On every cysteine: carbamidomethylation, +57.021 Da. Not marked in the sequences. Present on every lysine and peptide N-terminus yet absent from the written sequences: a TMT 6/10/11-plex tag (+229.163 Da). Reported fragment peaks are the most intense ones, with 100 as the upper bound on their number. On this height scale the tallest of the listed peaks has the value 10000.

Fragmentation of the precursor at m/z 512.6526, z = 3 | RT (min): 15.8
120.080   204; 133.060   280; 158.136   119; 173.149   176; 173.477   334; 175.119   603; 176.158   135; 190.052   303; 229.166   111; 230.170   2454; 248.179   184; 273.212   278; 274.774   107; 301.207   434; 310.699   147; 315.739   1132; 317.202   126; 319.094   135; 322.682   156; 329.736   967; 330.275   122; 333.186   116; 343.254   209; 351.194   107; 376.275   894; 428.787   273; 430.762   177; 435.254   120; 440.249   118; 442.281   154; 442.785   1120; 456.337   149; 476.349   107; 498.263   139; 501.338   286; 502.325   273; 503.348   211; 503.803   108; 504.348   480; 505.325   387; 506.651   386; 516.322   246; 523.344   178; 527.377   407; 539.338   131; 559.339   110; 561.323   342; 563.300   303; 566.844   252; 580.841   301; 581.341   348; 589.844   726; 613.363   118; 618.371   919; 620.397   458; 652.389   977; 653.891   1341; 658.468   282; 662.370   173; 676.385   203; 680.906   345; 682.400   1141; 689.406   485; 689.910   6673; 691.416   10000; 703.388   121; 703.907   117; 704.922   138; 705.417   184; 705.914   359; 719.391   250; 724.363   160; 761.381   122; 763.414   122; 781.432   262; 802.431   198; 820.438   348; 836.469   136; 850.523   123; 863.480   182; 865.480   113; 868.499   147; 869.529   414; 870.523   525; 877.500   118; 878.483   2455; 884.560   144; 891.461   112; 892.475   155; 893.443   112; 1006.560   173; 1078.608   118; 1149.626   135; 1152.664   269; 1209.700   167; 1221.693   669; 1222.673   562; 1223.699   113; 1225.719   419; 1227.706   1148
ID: AKPEFEK
Match probability: 99%
Mods: only the fixed ones | Elemental formula: C63[13C]12H121N12[15N]3O18 | Precursor error: +2.1 ppm | Backbone bonds with an ion: 6 of 6 | Neutral mass: 1534.936 Da | Residues the ladder does not order: none
Peak annotations: 376.275 is y1, 505.325 is y2, 652.389 is y3, 781.432 is y4, 878.483 is y5, 618.371 is y6^2, 301.207 is b1, 658.468 is b2, 329.736 is b2^2, 884.560 is b4, 442.785 is b4^2, 516.322 is b5^2, 580.841 is b6^2, 763.414 is y4-H2O, 273.212 is a1, 506.651 is p-H2O^3, 120.080 is F immonium, 230.170 is cleaved tag, 581.341 is b6^2 M+1

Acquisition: Sampled organism(s): Chlamydomonas reinhardtii. Conditions of this sample: material: extracellular vesicles from culture medium. Protease: trypsin. Data were collected with HCD fragmentation on Orbitrap Fusion.